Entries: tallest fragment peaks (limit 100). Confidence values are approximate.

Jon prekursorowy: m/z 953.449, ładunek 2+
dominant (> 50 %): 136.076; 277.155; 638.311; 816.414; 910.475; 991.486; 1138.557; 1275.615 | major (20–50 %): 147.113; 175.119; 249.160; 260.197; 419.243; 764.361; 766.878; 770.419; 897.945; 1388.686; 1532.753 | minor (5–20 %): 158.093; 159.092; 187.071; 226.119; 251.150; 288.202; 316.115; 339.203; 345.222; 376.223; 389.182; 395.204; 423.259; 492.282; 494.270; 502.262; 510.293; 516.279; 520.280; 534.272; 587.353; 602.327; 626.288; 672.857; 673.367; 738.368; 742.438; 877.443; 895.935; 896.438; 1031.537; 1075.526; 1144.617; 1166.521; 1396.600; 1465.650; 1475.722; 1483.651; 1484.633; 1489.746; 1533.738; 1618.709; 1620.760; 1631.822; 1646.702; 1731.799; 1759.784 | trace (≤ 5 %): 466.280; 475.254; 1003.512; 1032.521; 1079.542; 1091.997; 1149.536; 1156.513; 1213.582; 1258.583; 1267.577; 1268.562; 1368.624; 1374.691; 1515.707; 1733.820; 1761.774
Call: DAEMDRIFSTTESYLK, probability 99%
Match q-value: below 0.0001; Protein: Nuclear cap-binding protein subunit 1 (Ncbp1, Q3UYV9); Protein positions: 189-204; Species: Mus musculus; Precursor neutral mass: 1904.883 Da; Residues whose order the peaks leave open: M4-D5, R6-I7, F8-T10
Peak assignments:
imm(Y) 136.076
y1 147.113
b2 187.071
y2 260.197
b3 316.115
y3 423.259
y4-H2O 492.282
y4 510.293
y11++ 672.857
y15++ 895.935
y15++ isotope 896.438
y9 1075.526
b10 1166.521
b11 1267.577
b12 1396.600
b13 1483.651
a14 1618.709
b14 1646.702
a15 1731.799
b15 1759.784

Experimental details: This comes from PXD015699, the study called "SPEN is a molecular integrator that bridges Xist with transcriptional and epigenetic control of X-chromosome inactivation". The origin of the sample is Mus musculus. Sample details: material: nuclear extract; extract: GFP-trap immunoprecipitate. Cleaved with trypsin. Fragment spectra were generated by HCD and measured on Q Exactive HF-X.